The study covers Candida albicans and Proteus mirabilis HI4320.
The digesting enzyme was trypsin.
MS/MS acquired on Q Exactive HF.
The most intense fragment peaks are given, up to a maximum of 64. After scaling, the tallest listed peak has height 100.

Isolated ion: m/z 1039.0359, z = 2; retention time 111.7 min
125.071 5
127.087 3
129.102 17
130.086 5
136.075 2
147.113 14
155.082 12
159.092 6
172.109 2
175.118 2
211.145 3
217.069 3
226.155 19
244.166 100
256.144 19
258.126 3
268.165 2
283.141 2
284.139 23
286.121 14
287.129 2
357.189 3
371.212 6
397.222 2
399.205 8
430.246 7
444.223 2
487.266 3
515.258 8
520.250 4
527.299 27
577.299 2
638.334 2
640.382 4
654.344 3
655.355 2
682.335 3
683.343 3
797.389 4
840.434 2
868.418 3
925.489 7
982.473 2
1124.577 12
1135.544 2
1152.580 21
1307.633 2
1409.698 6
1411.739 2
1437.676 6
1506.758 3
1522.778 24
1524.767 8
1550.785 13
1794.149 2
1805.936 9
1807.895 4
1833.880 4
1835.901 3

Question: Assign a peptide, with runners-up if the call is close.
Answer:
* RAESAPANAGGGLPGMLPWPK: secure

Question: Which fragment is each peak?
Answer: 147.113 is y1, 244.166 is y2, 430.246 is y3, 527.299 is y4, 640.382 is y5, 925.489 is y8, 357.189 is b3, 444.223 is b4, 515.258 is b5, 683.343 is b7, 797.389 is b8, 868.418 is b9, 982.473 is b11, 520.250 is b12(2+), 1152.580 is b13, 1437.676 is b16, 1550.785 is b17, 1833.880 is b19, 129.102 is y1-18, 130.086 is y1-17, 226.155 is y2-18, 1135.544 is b13-17, 487.266 is a5, 655.355 is a7, 840.434 is a9, 1124.577 is a13, 1409.698 is a16, 1522.778 is a17, 127.087 is internal PG-28, 155.082 is internal PG, 211.145 is internal LP, 256.144 is internal PW-28, 268.165 is internal GLP, 283.141 is internal PAN, 284.139 is internal PW, 286.121 is internal PGM, 397.222 is internal LPW, 399.205 is internal LPGM, 682.335 is internal PGMLPW, 159.092 is immonium W